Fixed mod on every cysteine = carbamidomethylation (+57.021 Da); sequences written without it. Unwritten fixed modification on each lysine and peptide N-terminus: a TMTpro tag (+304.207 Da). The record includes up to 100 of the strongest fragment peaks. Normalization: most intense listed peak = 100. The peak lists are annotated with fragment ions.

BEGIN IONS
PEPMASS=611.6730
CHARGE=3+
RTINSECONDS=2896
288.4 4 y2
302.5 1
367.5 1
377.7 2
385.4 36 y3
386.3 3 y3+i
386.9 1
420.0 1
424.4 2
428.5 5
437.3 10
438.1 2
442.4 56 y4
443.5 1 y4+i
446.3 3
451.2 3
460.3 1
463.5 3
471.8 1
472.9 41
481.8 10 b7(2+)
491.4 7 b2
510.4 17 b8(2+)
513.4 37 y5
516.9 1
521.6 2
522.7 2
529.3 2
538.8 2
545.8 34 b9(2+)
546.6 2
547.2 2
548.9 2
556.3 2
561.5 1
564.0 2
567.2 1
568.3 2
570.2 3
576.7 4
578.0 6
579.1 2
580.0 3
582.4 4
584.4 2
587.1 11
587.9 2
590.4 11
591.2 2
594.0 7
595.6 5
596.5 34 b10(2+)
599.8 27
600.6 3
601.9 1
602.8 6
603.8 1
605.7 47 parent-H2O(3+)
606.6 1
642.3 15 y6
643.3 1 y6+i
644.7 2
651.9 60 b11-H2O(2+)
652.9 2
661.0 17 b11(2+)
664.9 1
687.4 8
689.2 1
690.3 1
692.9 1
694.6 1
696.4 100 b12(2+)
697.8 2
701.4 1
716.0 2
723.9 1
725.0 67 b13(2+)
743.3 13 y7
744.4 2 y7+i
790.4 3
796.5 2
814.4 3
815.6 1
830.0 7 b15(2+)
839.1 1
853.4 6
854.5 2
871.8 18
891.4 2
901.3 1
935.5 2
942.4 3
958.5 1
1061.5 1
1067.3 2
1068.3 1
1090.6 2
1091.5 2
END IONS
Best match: SVPTTTAGATEAGPLR
Reliability: secure, 99%
Chemical formula: C72[13C]7H134N20[15N]2O27; Precursor error: +0.4 ppm; Intensity explained: 67%; Cleavages seen: 10 of 15; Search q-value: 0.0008; Protein's organism: Homo sapiens; Observed mass: 1831.997 Da

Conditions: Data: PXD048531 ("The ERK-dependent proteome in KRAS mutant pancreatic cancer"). The sample was obtained from Homo sapiens. Sample conditions: material: cultured cells; health: pancreatic ductal adenocarcinoma (KRAS mutant); extract: total peptides (global proteome); multiplexed conditions: SCH772984 1 uM vs vehicle (DMSO), 1 h and 24 h; fraction: 15. Digestion: trypsin. Fragmentation: CID; instrument: Orbitrap Fusion Lumos. MS2 resolution: low (0.5 m/z tolerance).